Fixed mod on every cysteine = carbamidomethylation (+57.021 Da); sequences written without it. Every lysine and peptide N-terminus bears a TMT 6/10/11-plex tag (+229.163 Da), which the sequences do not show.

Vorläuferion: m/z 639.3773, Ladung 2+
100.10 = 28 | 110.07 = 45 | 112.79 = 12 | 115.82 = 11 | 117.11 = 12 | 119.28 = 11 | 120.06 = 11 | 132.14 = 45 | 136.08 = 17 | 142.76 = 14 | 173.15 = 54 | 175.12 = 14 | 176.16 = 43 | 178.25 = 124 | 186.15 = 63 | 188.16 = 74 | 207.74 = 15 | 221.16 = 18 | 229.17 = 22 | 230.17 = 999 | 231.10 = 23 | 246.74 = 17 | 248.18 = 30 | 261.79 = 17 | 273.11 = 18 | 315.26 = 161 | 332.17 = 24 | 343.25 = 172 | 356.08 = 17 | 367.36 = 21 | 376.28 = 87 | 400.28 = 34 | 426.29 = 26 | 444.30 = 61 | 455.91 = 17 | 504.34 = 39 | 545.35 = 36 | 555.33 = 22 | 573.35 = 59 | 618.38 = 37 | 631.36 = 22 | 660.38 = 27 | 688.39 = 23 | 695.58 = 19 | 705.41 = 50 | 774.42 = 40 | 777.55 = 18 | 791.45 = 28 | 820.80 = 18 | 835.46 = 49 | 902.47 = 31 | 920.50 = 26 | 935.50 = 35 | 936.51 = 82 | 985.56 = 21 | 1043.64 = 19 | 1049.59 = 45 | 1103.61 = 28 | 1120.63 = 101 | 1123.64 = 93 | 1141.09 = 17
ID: LTESNQK, probability 99%
Bonds covered: 6 of 6
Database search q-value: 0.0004
From protein: Serine/threonine-protein kinase N1 (PKN1, Q16512)
Location: 257-263
Interpreted peaks: cleaved tag 230.17; a1 315.26; b1 343.25; y1 376.28; b2-18 426.29; b2 444.30; y2 504.34; a3 545.35; b3-18 555.33; b3 573.35; y3 618.38; b4 660.38; y4-17 688.39; y4 705.41; b5 774.42; b6 902.47; y6 935.50

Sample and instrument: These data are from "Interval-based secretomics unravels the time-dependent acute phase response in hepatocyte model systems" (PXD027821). Species: Homo sapiens. The sample: material: secretome (cell culture supernatant). The proteins underwent trypsin digestion. Analysis was carried out on Q Exactive.